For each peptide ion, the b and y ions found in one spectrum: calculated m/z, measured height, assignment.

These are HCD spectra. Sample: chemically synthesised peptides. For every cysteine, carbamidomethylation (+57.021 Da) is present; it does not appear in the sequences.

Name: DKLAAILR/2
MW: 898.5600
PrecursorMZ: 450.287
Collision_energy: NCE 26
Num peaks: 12
175.1190 9 y1
244.1292 48 b2
288.2030 5 y2
357.2133 31 b3
392.7738 33 y7++
401.2871 10 y3
428.2504 9 b4
472.3242 33 y4
499.2875 3 b5
543.3613 100 y5
612.3715 1 b6
656.4454 85 y6

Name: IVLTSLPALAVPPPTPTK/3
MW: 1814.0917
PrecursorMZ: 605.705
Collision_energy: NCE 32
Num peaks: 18
147.1128 5 y1
213.1598 17 b2
320.6869 9 y6++
326.2438 2 b3
345.2133 8 y3
369.2133 33 y7++
427.2915 1 b4
514.3235 4 b5
543.3137 8 y5
627.4076 11 b6
640.3665 30 y6
737.4192 100 y7
795.4974 11 b8
836.4876 5 y8
907.5247 4 y9
979.6187 1 b10
1020.6088 2 y10
1188.6987 4 y12

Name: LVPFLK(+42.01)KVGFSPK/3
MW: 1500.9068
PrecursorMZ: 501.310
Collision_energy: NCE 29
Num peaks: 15
147.1128 2 y1
213.1598 11 b2
244.1656 7 y2
331.1976 3 y3
466.7818 2 y8++
478.2660 1 y4
523.3239 13 y9++
535.2875 7 y5
596.8581 15 y10++
634.3559 6 y6
645.3845 100 y11++
694.9186 2 y12++
762.4509 5 y7
932.5564 5 y8
1045.6405 6 y9

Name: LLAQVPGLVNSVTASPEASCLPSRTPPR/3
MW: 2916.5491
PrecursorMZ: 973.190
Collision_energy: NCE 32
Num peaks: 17
227.1754 10 b2
298.2125 4 b3
369.2245 2 y3
426.2711 7 b4
525.3395 6 b5
734.3723 1 y13++
777.8883 1 y14++
863.9307 5 y16++
913.4649 1 y17++
956.9809 2 y18++
1014.0024 8 y19++
1063.5366 6 y20++
1148.5894 4 y22++
1197.1157 100 y23++
1246.6499 7 y24++
1310.6792 1 y25++
1346.1978 2 y26++

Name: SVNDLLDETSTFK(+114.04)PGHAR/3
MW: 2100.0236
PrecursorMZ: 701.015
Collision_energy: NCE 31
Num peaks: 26
175.1190 8 y1
187.1077 35 b2
246.1561 4 y2
269.1483 3 y5++
301.1506 5 b3
390.2172 5 y6++
416.1776 16 b4
440.2365 6 y4
463.7514 3 y7++
529.2617 4 b5
537.2892 100 y5
557.7913 5 y9++
608.3151 9 y10++
672.8364 10 y11++
730.3499 30 y12++
779.4271 27 y6
786.8919 29 y13++
843.4339 13 y14++
900.9474 8 y15++
926.4955 16 y7
957.9689 32 y16++
1027.5432 14 y8
1114.5752 20 y9
1215.6229 13 y10
1344.6655 5 y11
1459.6924 8 y12

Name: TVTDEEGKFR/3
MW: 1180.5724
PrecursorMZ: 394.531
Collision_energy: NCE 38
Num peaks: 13
175.1190 100 y1
201.1234 22 b2
254.1555 8 y4++
318.6768 2 y5++
322.1874 36 y2
383.1981 4 y6++
440.7116 7 y7++
450.2823 8 y3
507.3038 72 y4
636.3464 45 y5
765.3890 37 y6
880.4159 20 y7
981.4636 3 y8

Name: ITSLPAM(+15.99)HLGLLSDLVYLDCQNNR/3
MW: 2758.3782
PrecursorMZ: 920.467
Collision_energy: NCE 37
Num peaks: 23
175.1190 10 y1
215.1390 25 b2
289.1619 7 y2
302.1711 10 b3
403.2048 10 y3
531.2634 11 y4
691.2940 79 y5
733.3896 6 b14++
806.3210 76 y6
867.4393 3 b8
919.4050 59 y7
980.5234 3 b9
1037.5448 3 b10
1082.4684 100 y8
1150.6289 9 b11
1181.5367 32 y9
1294.6208 11 y10
1409.6478 2 y11
1465.7720 7 b14
1496.6798 10 y12
1609.7639 7 y13
1779.8694 6 y15
1892.9535 2 y16

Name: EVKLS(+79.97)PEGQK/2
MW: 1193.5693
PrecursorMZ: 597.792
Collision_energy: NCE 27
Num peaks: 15
147.1128 84 y1
229.1183 11 b2
275.1714 9 y2
332.1928 45 y3
357.2133 10 b3
461.2354 5 y4
470.2973 18 b4
483.7364 95 y8++
533.2706 45 y9++
558.2882 100 y5
725.2866 43 y6
838.3706 43 y7
920.4125 7 b8
966.4656 31 y8
1048.4711 14 b9